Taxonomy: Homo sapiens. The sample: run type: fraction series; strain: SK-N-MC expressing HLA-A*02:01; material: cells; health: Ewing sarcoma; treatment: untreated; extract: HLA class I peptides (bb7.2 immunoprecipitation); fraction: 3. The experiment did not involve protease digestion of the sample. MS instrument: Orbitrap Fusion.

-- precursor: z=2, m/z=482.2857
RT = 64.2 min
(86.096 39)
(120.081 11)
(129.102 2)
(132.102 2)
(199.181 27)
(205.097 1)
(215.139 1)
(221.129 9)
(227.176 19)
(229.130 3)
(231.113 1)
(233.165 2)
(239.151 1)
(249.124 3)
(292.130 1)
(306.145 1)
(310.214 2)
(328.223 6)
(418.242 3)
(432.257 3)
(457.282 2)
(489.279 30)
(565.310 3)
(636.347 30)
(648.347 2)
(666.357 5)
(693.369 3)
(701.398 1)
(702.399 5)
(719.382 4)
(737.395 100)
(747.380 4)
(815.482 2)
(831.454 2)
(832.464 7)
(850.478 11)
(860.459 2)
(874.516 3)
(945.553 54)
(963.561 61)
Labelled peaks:
86.096 → Imm-L/I
120.081 → Imm-F
199.181 → a2
205.097 → int. FG
215.139 → int. LT
221.129 → int. TF-28
227.176 → b2
229.130 → y2-17
231.113 → int. TF-18
249.124 → int. TF
292.130 → int. FGS
306.145 → int. TFG
310.214 → b3-18
328.223 → b3
432.257 → y4
457.282 → b4-18
489.279 → y5
636.347 → y6
719.382 → y7-18
737.395 → y7
832.464 → y8-18
850.478 → y8
874.516 → b8
963.561 → prec
Assignment: LLTFGSVRA (99%)
PTMs: none; Formula: C44H74N12O12; Source protein: Endoplasmin (HSP90B1, P14625); Observed mass: 962.557 Da